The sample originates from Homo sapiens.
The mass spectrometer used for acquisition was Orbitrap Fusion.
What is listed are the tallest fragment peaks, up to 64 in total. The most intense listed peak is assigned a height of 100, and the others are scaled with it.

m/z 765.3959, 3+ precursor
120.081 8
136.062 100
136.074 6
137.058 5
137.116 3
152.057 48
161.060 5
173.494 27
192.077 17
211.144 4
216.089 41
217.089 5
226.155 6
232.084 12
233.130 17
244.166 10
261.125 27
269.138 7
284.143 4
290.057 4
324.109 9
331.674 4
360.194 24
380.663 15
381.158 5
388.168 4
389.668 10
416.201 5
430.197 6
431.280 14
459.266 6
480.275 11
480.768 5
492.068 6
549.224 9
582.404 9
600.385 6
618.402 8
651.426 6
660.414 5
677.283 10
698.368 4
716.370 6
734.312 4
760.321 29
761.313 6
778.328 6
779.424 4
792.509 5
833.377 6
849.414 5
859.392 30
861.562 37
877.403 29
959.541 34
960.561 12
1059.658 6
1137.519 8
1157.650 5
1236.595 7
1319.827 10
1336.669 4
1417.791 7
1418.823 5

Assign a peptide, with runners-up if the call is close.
{"RS[Phospho]PQQTVPYVVPLS[Phospho]PKLPK": "confident"}

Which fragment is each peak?
Y immonium 136.074, PL internal 211.144, y2-18 226.155, PY-28 internal 233.130, y2 244.166, PY internal 261.125, b2 324.109, VPY internal 360.194, b6-18^2 380.663, b6-17^2 381.158, b6^2 389.668, b7-18^2 430.197, y8-98^2 431.280, VPYV internal 459.266, y8^2 480.275, y8^2 M+1 480.768, b4 549.224, y5 582.404, y6-98 651.426, y12-98^2 660.414, b5 677.283, PLS[Phospho]PKL internal 716.370, b6-18 760.321, b6-17 761.313, b6 778.328, b7-98 779.424, a7 849.414, b7-18 859.392, y8-98 861.562, b7 877.403, y8 959.541, b9 1137.519, b10 1236.595, y12-98 1319.827, y12 1417.791